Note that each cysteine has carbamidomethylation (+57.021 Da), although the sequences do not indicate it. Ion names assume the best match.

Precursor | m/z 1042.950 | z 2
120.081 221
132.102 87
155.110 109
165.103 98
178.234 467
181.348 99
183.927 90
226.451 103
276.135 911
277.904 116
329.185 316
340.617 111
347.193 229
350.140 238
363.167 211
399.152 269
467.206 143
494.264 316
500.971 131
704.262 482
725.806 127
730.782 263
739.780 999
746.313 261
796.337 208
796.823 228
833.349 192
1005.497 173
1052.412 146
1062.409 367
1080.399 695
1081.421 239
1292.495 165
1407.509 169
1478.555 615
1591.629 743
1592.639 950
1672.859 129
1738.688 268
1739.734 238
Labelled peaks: {"F immonium": 120.081, "y1": 132.102, "int FQ": 276.135, "y3-H2O": 329.185, "y3": 347.193, "int FQS": 363.167, "int PDDA": 399.152, "y4": 494.264, "b13 2+": 704.262, "b14-H2O 2+": 730.782, "b14 2+": 739.780, "b7": 746.313, "b8": 833.349, "y9": 1005.497, "a10": 1052.412, "b10-H2O": 1062.409, "b10": 1080.399, "b12": 1292.495, "b13": 1407.509, "b14": 1478.555, "b15": 1591.629, "b15 isotope": 1592.639, "b16": 1738.688}
Call: SGTAHEYSSCPDDAIFQSL
Certainty: 99%
PTMs: only the fixed ones; Chemical formula: C88H129N23O34S; Theoretical neutral mass: 2083.8793 Da; Cleavages seen: 9 of 18; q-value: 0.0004; Protein: Carboxypeptidase E (Cpe, Q00493); Position in protein: 263-281; Species: Mus musculus; Residues the ladder does not order: S1-Y7, S9-C10, P11-D12, Q17-S18

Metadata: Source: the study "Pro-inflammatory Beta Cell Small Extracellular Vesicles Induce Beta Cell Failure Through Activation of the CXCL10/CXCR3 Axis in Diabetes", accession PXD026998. The sample under study is from Mus musculus. Conditions of this sample: strain: MIN6; material: small extracellular vesicles from beta cells. Cleavage enzyme: trypsin. Fragment spectra were generated by HCD and measured on Orbitrap Fusion Lumos.